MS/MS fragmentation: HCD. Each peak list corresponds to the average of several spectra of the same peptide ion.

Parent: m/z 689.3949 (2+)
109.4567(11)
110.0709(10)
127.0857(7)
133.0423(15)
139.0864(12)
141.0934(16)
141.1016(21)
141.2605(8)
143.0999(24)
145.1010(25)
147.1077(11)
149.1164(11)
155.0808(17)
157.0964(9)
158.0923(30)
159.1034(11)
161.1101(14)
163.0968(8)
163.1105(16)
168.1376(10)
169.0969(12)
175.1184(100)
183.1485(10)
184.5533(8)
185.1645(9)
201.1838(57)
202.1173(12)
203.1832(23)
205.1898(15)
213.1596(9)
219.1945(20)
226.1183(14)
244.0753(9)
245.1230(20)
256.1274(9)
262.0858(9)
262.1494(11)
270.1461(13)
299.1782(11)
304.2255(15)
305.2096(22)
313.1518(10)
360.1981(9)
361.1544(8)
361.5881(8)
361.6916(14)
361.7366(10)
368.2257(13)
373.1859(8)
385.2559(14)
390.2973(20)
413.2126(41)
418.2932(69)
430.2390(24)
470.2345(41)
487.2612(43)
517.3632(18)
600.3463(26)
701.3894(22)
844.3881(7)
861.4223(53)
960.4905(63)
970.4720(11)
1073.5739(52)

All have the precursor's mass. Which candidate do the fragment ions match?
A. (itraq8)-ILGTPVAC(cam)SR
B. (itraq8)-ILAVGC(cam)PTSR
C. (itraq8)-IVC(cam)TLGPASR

Candidate C. b and y ions with a match: 4 for A, 4 for B and 10 for C.

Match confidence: confident, 99%
Marked peaks:
m/z 175.12: y1 +R
m/z 262.15: y2 +S
m/z 430.24: y4 +PA
m/z 487.26: y5 +G
m/z 600.35: y6 +L
m/z 701.39: y7 +T
m/z 861.42: y8 +C(cam)
m/z 960.49: y9 +V
m/z 418.29: b1 +(itraq8)-I
m/z 517.36: b2 +V
m/z 158.09: y1-NH3
m/z 245.12: y2-NH3
m/z 413.21: y4-NH3
m/z 470.23: y5-NH3
m/z 844.39: y8-NH3
m/z 390.30: a1
m/z 127.09: int GP-CO
m/z 141.10: int PA-CO
m/z 155.08: int GP
m/z 169.10: int PA
m/z 226.12: int GPA
m/z 244.08: int C(cam)T-H2O
m/z 256.13: int PAS
m/z 262.09: int C(cam)T
m/z 313.15: int GPAS
m/z 361.15: int VC(cam)T
m/z 133.04: imm. C(cam)
m/z 305.21: cleaved tag